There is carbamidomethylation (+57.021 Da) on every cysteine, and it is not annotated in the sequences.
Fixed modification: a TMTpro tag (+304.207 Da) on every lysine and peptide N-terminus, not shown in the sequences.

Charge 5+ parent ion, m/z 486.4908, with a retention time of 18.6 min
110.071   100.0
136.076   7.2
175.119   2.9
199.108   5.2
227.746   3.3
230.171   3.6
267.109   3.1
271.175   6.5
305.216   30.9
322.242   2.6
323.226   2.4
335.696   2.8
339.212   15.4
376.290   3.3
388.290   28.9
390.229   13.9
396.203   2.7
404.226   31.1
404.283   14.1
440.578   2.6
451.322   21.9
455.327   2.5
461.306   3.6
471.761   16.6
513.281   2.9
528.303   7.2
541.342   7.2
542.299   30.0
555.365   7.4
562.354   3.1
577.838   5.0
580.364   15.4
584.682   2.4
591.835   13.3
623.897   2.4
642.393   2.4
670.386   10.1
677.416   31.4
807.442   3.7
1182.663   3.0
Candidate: VHEHYLVHKPEK, confident
Modified residues: only the fixed ones | Molecular formula: C94[13C]21H181N23[15N]6O27 | Calculated mass: 2427.4208 Da | Intensity explained: 79% | Bonds covered: 10 of 11 | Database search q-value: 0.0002 | Protein match: Quinone oxidoreductase-like protein 1 (CRYZL1, O95825) | Species: Homo sapiens | Measured neutral mass: 2427.418 Da | Order not shown by the fragments: Y5-L6
Ions assigned: 110.07 [imm H], 136.08 [imm Y], 267.11 [int(HE)], 271.18 [b2++], 305.22 [cleaved tag], 335.70 [b3++], 339.21 [y3++], 376.29 [a1], 404.23 [b4++], 404.28 [b1], 440.58 [b8+++], 451.32 [y1], 513.28 [int(HYLV)], 541.34 [b2], 542.30 [b6++], 555.37 [y4++], 562.35 [y2-H2O], 580.36 [y2], 584.68 [b9+++], 591.84 [b7++], 623.90 [y5++], 642.39 [a3], 670.39 [b3], 677.42 [y3], 807.44 [b4], 1182.66 [b7]

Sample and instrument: The sample was prepared from Homo sapiens. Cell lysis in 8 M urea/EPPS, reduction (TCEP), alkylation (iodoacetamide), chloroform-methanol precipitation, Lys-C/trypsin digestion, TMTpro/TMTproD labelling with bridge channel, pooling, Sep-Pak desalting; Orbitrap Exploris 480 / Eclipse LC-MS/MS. Digested with trypsin. Spectra were acquired by HCD fragmentation.